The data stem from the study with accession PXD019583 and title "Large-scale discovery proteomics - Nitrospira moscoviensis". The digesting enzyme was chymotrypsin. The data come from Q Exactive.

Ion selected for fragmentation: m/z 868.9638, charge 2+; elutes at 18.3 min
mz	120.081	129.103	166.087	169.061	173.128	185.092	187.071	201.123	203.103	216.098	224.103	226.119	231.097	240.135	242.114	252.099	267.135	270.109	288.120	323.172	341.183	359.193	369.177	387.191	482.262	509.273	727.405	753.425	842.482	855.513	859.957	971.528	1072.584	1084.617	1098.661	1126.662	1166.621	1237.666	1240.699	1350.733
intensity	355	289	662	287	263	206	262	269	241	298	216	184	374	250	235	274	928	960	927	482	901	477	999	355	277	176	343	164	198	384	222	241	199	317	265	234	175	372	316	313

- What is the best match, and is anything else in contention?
  EGTVIARKGTLNTETF [near certain]

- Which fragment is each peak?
  120.081 imm. F; 166.087 y1+; 169.061 b2-H2O+; 173.128 internal TV-CO; 187.071 b2+; 201.123 internal TV; 203.103 internal TE-CO; 216.098 internal NT; 231.097 internal TE; 267.135 y2+; 270.109 b3-H2O+; 288.120 b3+; 359.193 a4+; 369.177 b4-H2O+; 387.191 b4+; 482.262 b5-H2O+; 727.405 b7+; 855.513 b8+; 859.957 p-H2O++; 1098.661 a11+; 1126.662 b11+; 1166.621 y10+; 1237.666 y11+; 1240.699 b12+; 1350.733 y12+

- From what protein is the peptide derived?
  Large ribosomal subunit protein bL19 (rplS, A0A0K2GG95), residues 43 to 58.

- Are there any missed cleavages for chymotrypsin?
  It contains 1, located after L11.